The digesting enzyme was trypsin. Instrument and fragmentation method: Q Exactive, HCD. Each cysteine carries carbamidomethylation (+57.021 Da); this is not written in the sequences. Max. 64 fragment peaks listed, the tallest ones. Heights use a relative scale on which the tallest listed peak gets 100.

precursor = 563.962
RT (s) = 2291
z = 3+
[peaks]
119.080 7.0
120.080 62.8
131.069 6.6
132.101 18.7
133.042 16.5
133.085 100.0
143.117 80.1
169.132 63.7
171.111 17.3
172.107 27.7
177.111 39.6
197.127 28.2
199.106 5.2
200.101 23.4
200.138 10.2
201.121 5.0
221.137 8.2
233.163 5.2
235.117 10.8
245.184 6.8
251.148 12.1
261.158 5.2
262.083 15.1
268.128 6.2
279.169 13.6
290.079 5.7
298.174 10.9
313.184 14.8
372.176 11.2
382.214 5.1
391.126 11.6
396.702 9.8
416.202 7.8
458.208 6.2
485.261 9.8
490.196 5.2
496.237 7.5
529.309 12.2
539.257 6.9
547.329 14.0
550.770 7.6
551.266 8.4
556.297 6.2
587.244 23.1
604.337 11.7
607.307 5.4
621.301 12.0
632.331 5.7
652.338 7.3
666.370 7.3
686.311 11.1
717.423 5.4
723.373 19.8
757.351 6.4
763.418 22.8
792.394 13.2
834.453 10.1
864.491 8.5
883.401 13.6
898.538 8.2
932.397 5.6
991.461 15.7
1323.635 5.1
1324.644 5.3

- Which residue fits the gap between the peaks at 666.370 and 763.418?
  Gap: 97.048 | Match: proline (P) | Residue mass: 97.053

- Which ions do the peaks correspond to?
  132.101 -> y1, 279.169 -> y2, 529.309 -> y4, 666.370 -> y5, 763.418 -> y6, 382.214 -> y6++, 834.453 -> y7, 1323.635 -> y11, 171.111 -> b2, 757.351 -> b7, 261.158 -> y2-H2O, 143.117 -> a2, 298.174 -> int PVT, 372.176 -> int PHH, 391.126 -> int TCE, 485.261 -> int PHHL, 490.196 -> int VTCE, 587.244 -> int PVTCE, 632.331 -> int PHHLF, 686.311 -> int PVTCEV, 120.080 -> Imm-F, 133.042 -> Imm-C(cam), 1324.644 -> y11 13C

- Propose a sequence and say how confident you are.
  GLPVTCEVAPHHLFL
Match confidence: firm, 99%
Not ruled out: none

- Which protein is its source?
  Multifunctional protein CAD (CAD, P27708), residues 1631 to 1645.

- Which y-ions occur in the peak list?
  y1, y2, y4, y5, y6, y7 and y11.

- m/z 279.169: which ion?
  Ion y2 is the peak at m/z 279.169: the last 2 residues (FL), charge 1+.

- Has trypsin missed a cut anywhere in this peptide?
  It has none.